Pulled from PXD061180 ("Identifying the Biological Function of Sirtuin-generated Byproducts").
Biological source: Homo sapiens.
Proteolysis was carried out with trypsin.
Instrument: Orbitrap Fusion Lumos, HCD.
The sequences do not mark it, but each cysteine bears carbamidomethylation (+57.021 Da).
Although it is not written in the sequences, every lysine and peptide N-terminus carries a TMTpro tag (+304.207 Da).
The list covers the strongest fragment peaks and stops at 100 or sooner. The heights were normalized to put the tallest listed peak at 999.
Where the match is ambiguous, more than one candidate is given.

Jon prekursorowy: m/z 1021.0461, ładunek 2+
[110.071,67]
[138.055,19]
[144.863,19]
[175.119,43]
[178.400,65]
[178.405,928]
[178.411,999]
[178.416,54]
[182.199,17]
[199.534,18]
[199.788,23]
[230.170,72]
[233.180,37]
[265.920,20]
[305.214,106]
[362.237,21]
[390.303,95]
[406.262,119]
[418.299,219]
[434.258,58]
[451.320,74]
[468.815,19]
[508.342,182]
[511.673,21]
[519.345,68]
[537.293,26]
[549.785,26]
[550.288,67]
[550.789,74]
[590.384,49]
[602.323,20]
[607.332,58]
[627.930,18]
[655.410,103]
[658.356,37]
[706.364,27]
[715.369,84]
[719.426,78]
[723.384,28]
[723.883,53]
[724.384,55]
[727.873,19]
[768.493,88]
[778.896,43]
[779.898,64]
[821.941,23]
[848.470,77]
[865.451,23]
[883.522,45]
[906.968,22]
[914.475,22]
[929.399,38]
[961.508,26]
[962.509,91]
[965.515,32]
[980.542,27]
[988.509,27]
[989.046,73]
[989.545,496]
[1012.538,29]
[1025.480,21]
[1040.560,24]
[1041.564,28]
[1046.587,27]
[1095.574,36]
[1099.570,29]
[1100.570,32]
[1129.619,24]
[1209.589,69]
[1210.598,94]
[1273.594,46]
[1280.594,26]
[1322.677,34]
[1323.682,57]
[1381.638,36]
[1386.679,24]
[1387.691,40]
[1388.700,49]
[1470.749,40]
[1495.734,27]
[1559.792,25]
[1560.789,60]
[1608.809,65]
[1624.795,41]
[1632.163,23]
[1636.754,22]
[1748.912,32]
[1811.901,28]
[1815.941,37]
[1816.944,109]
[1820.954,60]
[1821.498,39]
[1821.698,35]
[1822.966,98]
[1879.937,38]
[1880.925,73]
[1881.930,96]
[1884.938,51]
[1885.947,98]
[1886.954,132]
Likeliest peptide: ITAEEM[Oxidation]YDIFGK
Conf.: 99%
Modifications: oxidation on M6; Calculated monoisotopic mass: 2040.0735 Da; Precursor mass error: +2.0 ppm; Intensity explained: 23%; Cleavages seen: 11 of 11; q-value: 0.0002; From protein: Splicing factor 3B subunit 6 (SF3B6, Q9Y3B4); Residues: 30-41; Order not shown by the fragments: none
Identified fragments: 418.299 = b1, 508.342 = y2, 305.214 = cleaved tag, 655.410 = y3, 390.303 = a1, 1210.598 = b8-CH4SO iso1, 768.493 = y4, 719.426 = b4, 848.470 = b5, 451.320 = y1, 989.046 = parent-CH4SO^2+, 1209.589 = b8-CH4SO, 519.345 = b2, 590.384 = b3, 1388.700 = b9 iso2, 1273.594 = b8, 883.522 = y5, 1387.691 = b9 iso1, 1322.677 = b9-CH4SO, 1012.538 = parent-NH3^2+, 1046.587 = y6, 1559.792 = y11-CH4SO, 1129.619 = y7-CH4SO, 1386.679 = b9